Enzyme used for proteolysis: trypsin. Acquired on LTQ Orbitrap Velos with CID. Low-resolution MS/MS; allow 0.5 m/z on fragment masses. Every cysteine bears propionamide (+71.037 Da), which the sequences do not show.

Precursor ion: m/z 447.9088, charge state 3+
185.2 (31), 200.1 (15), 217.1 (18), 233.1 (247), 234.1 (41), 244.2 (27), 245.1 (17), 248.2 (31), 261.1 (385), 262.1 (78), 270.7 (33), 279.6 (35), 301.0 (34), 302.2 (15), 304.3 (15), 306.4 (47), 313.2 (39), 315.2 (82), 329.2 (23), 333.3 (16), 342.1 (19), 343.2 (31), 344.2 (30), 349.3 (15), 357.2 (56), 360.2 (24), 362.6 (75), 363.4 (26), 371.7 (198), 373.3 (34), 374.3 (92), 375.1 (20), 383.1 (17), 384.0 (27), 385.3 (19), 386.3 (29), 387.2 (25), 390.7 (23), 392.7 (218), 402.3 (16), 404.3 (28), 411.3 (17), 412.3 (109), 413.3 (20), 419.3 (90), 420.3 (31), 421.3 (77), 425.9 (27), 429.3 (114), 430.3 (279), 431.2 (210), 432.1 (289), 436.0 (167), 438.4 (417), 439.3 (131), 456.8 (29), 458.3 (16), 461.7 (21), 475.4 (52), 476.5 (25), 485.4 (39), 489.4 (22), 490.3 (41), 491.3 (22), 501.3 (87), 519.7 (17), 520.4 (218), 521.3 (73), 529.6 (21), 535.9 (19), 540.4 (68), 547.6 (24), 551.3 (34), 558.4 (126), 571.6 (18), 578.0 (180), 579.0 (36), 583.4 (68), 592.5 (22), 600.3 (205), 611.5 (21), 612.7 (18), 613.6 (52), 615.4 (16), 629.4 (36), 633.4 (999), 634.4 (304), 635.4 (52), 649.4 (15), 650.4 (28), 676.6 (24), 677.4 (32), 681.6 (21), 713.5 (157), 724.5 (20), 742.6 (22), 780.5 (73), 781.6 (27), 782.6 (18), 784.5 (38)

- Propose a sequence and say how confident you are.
  ASDQVVIAQGTPR
Conf.: secure, 99%

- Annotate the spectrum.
  - y3, 373.3
- y4, 430.3
- y5, 558.4
- y6, 629.4
- y6^2, 315.2
- y7^2, 371.7
- y8^2, 421.3
- b5, 501.3
- b6, 600.3
- b7, 713.5
- b8, 784.5
- b8^2, 392.7
- a4, 374.3
- y4-H2O or y8-H2O^2, 412.3

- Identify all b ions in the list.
  b5, b6, b7 and b8.

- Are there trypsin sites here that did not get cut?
  No missed cleavages.